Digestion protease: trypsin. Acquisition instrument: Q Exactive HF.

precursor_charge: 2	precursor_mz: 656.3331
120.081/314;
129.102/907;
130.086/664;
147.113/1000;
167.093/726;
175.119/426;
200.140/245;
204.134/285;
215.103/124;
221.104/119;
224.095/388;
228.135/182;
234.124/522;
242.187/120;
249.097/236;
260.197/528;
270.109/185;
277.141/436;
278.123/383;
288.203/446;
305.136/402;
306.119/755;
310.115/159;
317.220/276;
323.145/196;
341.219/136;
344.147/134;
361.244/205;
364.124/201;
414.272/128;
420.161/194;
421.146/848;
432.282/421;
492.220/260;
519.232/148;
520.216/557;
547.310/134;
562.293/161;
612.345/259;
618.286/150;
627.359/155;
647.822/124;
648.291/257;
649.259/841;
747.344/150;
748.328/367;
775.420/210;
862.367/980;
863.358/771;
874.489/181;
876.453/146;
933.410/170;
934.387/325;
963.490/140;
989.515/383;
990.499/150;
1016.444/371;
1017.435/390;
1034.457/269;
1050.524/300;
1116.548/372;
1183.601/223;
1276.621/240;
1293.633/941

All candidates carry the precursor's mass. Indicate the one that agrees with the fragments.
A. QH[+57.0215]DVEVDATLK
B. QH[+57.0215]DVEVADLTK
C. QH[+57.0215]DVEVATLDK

Answer: A
b and y ions with a match: 10 for A, 8 for B and 8 for C.

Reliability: probable, 90%
Fragment assignments:
  129.102 y1-H2O
  130.086 y1-NH3
  147.113 y1
  215.103 int(DV)
  242.187 y2-H2O
  260.197 y2
  305.136 b2-H2O
  306.119 b2-NH3
  310.115 int(H[+57.0215]D)
  323.145 b2
  344.147 int(DVE)
  361.244 y3
  414.272 y4-H2O
  420.161 b3-H2O
  421.146 b3-NH3
  432.282 y4
  519.232 b4-H2O
  520.216 b4-NH3
  547.310 y5
  647.822 precursor-NH3^2
  649.259 b5-NH3
  747.344 b6-H2O
  748.328 b6-NH3
  775.420 y7
  862.367 b7-H2O
  863.358 b7-NH3
  874.489 y8
  933.410 b8-H2O
  934.387 b8-NH3
  989.515 y9
  1034.457 b9-H2O
  1183.601 y10